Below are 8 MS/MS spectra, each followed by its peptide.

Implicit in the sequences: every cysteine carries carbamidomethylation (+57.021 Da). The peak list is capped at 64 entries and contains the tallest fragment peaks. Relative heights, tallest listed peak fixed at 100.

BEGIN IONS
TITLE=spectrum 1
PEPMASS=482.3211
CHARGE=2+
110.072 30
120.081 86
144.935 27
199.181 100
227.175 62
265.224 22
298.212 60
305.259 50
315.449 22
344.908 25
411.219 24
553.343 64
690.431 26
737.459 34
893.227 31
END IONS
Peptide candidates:
1. LIALPALPR, fairly high
Matched intensity: 48%
Measured neutral mass: 962.628 Da
Annotated peaks: 199.181 a(2), 227.175 b(2), 298.212 b(3), 553.343 y(5), 737.459 y(7)

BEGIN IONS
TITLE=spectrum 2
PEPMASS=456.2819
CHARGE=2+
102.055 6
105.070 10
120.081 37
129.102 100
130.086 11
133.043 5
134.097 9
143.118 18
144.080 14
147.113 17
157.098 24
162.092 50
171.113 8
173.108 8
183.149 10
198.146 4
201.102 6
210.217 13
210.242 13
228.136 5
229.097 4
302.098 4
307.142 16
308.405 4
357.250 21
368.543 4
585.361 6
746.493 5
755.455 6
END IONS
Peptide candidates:
1. GVAVLDPLK, high
Matched intensity: 48%
Measured neutral mass: 910.549 Da
Annotated peaks: 129.102 a(2), 130.086 y(1)-17, 143.118 internal VA-28, 147.113 y(1), 157.098 b(2), 171.113 internal VA, 228.136 b(3), 357.250 y(3), 585.361 y(5)

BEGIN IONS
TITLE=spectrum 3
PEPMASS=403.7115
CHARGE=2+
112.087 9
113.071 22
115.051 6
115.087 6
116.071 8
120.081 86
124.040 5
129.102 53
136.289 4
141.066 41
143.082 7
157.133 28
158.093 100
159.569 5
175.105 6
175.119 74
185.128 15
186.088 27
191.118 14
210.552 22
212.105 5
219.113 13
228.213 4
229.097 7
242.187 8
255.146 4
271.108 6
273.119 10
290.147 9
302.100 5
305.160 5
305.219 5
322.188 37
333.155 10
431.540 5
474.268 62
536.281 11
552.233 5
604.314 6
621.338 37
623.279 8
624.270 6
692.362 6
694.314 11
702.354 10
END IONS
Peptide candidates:
1. NAFAIDR, high
Matched intensity: 60%
Measured neutral mass: 805.408 Da
Annotated peaks: 112.087 Imm-R-17, 120.081 Imm-F, 157.133 internal AI-28, 158.093 a(2), 175.119 y(1), 185.128 internal AI, 186.088 b(2), 191.118 internal AF-28, 219.113 internal AF, 273.119 y(2)-17, 290.147 y(2), 305.160 a(3), 333.155 b(3), 474.268 y(4), 604.314 y(5)-17, 621.338 y(5)

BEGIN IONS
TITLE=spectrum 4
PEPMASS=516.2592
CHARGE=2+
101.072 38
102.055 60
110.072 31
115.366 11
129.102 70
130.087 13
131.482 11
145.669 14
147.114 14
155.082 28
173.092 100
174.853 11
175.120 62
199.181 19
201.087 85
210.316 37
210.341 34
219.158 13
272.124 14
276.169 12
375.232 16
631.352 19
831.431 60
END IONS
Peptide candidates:
1. AEAEQQVTR, high
Matched intensity: 60%
Measured neutral mass: 1030.504 Da
Annotated peaks: 101.072 Imm-Q, 102.055 Imm-E, 173.092 a(2), 175.120 y(1), 201.087 b(2), 272.124 b(3), 276.169 y(2), 375.232 y(3), 631.352 y(5), 831.431 y(7)

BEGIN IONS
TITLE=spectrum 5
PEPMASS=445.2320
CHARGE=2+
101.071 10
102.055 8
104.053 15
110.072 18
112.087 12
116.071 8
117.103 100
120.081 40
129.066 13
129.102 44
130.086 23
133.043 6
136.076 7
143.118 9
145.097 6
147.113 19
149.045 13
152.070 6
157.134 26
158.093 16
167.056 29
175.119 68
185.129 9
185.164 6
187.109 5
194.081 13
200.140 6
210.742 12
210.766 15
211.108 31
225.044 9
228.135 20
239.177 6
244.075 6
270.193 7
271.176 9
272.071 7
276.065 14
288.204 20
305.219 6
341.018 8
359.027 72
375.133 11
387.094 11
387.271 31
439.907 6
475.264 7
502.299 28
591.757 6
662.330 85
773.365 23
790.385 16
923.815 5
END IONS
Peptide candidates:
1. VQCDVLR, high
Matched intensity: 40%
Measured neutral mass: 888.449 Da
Annotated peaks: 101.071 Imm-Q, 112.087 Imm-R-17, 133.043 Imm-C(cam), 158.093 y(1)-17, 175.119 y(1), 200.140 a(2), 211.108 b(2)-17, 228.135 b(2), 270.193 y(2)-18, 271.176 y(2)-17, 288.204 y(2), 375.133 internal CDV, 387.271 y(3), 502.299 y(4), 662.330 y(5), 773.365 y(6)-17, 790.385 y(6)

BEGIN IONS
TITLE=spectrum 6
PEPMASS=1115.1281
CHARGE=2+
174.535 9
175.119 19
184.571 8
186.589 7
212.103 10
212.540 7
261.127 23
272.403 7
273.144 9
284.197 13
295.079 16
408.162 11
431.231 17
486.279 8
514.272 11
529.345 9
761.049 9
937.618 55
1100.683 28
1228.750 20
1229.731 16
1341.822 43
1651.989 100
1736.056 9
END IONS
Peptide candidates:
1. VAIM(ox)M(ox)PNVLQYPVVLAAVLR, fairly high
Matched intensity: 81%
Measured neutral mass: 2228.242 Da
Annotated peaks: 175.119 y(1), 212.103 internal PN, 261.127 internal IM(ox), 284.197 b(3), 295.079 internal M(ox)M(ox), 408.162 internal IM(ox)M(ox), 431.231 b(4), 514.272 b(5)-64, 529.345 y(5), 937.618 y(9), 1100.683 y(10), 1228.750 y(11), 1341.822 y(12), 1651.989 y(15)

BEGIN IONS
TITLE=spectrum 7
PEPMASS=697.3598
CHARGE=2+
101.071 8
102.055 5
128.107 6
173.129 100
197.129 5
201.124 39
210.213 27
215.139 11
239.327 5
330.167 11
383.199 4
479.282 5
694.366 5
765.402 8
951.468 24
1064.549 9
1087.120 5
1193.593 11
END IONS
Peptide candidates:
1. TVELGEAVFWSR, fairly high
Matched intensity: 74%
Measured neutral mass: 1392.705 Da
Annotated peaks: 102.055 Imm-E, 173.129 a(2), 201.124 b(2), 330.167 b(3), 694.366 y(5), 765.402 y(6), 951.468 y(8), 1064.549 y(9), 1193.593 y(10)

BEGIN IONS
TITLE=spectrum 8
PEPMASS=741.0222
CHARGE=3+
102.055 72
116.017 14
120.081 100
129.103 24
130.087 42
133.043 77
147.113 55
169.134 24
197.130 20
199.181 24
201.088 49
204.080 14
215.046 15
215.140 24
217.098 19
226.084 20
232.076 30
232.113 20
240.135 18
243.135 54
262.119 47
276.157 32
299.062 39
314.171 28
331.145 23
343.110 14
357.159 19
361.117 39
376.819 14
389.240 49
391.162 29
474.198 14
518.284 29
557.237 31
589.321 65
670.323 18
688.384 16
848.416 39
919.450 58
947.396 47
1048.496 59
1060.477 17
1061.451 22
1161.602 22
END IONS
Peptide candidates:
1. FNEPVCAELLEACVAELEK, high
Matched intensity: 84%
Measured neutral mass: 2220.045 Da
Annotated peaks: 102.055 Imm-E, 120.081 Imm-F, 129.103 y(1)-18, 130.087 y(1)-17, 133.043 Imm-C(cam), 147.113 y(1), 169.134 internal PV-28, 197.130 internal PV, 201.088 internal AE, 204.080 internal CA-28, 215.140 internal EL-28, 232.076 internal CA, 243.135 internal EL, 262.119 b(2), 276.157 y(2), 314.171 internal AEL, 331.145 internal VCA, 343.110 internal CAE-18, 357.159 internal PVC, 361.117 internal CAE, 389.240 y(3), 391.162 b(3), 518.284 y(4), 557.237 internal PVCAE, 589.321 y(5), 670.323 internal PVCAEL, 688.384 y(6), 848.416 y(7), 919.450 y(8), 947.396 b(8), 1048.496 y(9), 1060.477 b(9)

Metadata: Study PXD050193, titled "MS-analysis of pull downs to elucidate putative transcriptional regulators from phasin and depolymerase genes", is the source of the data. Taxonomy: Cupriavidus necator H16. Digestion protease: trypsin. The instrument was Q Exactive HF. The software merged each recognised isotope cluster into one peak at charge 1.